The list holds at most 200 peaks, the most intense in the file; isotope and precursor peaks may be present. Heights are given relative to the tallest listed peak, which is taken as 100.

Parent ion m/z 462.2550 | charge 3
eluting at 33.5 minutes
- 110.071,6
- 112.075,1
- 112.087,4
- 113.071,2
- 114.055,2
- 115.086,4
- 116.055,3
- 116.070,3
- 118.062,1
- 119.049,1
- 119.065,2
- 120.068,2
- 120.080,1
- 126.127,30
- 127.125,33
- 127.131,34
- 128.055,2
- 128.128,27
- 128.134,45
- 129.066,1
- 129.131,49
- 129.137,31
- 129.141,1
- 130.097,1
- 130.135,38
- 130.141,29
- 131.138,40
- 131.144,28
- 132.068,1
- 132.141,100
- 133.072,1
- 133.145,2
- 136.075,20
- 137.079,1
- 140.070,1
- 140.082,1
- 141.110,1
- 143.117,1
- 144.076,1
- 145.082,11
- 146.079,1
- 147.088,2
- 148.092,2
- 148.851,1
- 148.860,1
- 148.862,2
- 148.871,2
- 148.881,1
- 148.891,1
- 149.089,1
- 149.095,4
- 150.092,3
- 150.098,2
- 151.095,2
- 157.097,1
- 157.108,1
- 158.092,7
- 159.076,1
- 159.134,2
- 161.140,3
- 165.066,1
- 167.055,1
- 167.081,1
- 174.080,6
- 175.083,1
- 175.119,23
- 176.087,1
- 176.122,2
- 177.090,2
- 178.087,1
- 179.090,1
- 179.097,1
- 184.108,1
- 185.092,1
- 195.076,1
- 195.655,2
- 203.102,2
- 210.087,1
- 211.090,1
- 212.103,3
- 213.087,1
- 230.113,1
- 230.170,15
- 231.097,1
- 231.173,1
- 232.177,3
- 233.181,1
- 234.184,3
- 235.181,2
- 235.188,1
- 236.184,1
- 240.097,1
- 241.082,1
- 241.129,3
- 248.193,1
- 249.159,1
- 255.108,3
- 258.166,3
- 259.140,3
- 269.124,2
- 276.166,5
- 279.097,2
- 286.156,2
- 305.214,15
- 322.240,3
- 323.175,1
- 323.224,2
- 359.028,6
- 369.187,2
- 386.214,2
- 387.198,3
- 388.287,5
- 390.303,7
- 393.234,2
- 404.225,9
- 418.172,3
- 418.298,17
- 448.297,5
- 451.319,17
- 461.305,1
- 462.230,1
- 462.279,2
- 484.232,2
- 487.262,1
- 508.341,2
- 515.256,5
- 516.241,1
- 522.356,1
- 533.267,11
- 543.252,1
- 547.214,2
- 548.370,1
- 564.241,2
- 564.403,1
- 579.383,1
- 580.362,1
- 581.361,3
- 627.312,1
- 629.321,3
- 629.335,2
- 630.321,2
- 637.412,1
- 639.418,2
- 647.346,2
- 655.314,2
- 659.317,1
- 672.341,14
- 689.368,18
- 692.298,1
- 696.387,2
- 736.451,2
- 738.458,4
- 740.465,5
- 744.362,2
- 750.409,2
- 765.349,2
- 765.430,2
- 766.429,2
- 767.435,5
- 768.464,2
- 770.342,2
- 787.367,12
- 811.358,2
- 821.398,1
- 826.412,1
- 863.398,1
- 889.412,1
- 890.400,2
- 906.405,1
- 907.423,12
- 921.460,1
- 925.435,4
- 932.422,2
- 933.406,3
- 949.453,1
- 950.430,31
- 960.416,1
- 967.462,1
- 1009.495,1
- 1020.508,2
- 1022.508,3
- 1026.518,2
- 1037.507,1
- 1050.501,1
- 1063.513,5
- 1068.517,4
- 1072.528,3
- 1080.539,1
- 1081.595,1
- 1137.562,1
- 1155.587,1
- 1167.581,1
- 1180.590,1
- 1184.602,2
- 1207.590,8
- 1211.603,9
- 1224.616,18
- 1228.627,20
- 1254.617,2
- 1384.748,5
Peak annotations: 132.14 (reporter ion), 129.13 (reporter ion), 128.13 (reporter ion), 131.14 (reporter ion), 130.14 (reporter ion), 127.13 (reporter ion), 127.13 (reporter ion), 950.43 (y7-NH3), 129.14 (reporter ion), 126.13 (reporter ion), 130.14 (reporter ion), 131.14 (reporter ion), 128.13 (reporter ion), 175.12 (y1), 136.08 (imm(Y)), 689.37 (y5), 418.30 (b1), 305.21 (cleaved tag), 672.34 (y5-NH3), 787.37 (y6-NH3), 533.27 (y4), 404.23 (y3), 158.09 (y1-NH3), 390.30 (a1), 1384.75 (prec), 515.26 (y4-H2O), 276.17 (y2), 112.09 (imm(R-NH3)), 259.14 (y2-NH3), 581.36 (b2), 387.20 (y3-NH3), 696.39 (b3), 386.21 (y3-H2O), 484.23 (y7++), 133.15 (reporter ion), 564.24 (int. YDRE), 176.12 (y1 M+1), 157.11 (y1-H2O), 516.24 (y4-NH3), 949.45 (y7-H2O), 967.46 (y7), 137.08 (imm(Y) M+1), 129.14 (reporter ion)
Call: [+304.2071]-IYDREQTR
Conf.: firm
Alternatives: none in contention
Molecular formula: C53[13C]7H98N16[15N]2O19 | Bond coverage: 7 of 7 | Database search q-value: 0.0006 | Stretches of unproven order: none

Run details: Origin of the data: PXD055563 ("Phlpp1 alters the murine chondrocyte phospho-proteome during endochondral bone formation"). The sample under study is from Mus musculus. The sample: material: chondrocytes; extract: total protein (unenriched); fraction: 10. Enzyme: trypsin. Instrument of acquisition: Orbitrap Fusion Lumos.